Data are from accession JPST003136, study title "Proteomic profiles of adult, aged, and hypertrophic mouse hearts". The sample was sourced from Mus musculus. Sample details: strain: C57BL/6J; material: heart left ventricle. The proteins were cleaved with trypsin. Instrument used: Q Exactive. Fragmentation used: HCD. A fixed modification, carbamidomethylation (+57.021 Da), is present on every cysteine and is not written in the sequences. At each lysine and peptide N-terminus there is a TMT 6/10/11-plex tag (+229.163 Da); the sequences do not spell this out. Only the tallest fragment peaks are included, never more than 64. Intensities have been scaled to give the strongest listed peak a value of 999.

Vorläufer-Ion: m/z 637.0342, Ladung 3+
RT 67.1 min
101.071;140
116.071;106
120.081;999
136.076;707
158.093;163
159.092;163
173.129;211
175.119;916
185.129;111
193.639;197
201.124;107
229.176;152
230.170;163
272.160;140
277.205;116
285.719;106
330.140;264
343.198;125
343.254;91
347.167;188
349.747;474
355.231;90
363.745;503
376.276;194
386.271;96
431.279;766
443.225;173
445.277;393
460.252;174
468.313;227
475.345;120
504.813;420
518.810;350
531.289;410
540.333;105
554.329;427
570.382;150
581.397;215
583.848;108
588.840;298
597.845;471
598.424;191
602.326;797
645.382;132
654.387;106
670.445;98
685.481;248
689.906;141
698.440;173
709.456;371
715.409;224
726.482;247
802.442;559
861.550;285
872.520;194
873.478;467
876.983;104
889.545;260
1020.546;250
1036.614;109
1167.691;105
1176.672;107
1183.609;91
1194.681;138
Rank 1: RVIQYFASIAAIGDR, probability 99%
Mods: only the fixed ones
Chemical formula: C84[13C]4H142N23[15N]O23
Mass error: +1.2 ppm
Matched intensity: 77%
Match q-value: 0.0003
Source protein: Myosin-6 (Myh6, Q02566)
Precursor neutral mass: 1908.081 Da
Order not fixed by the main ion series: V2-I3, G13-D14
Annotation:
  175.119 y1 +R
  347.167 y3 +GD
  460.252 y4 +I
  531.289 y5 +A
  602.326 y6 +A
  715.409 y7 +I
  802.442 y8 +S
  873.478 y9 +A
  1020.546 y10 +F
  1183.609 y11 +Y
  386.271 b1 +R
  193.639 b1(2+)
  598.424 b3 +VI
  726.482 b4 +Q
  363.745 b4(2+)
  889.545 b5 +Y
  445.277 b5(2+)
  1036.614 b6 +F
  518.810 b6(2+)
  554.329 b7(2+) +A
  1194.681 b8 +S
  597.845 b8(2+)
  654.387 b9(2+) +I
  689.906 b10(2+) +A
  158.093 y1-NH3
  330.140 y3-NH3
  443.225 y4-NH3
  468.313 b2-NH3
  581.397 b3-NH3
  709.456 b4-NH3
  355.231 b4-NH3(2+)
  872.520 b5-NH3
  1176.672 b8-H2O
  588.840 b8-H2O(2+)
  645.382 b9-H2O(2+)
  861.550 a5
  173.129 internal SI-CO
  185.129 internal IA
  201.124 internal SI
  272.160 internal ASI
  343.198 internal ASIA
  101.071 Imm-Q
  120.081 Imm-F
  136.076 Imm-Y
  230.170 whole tag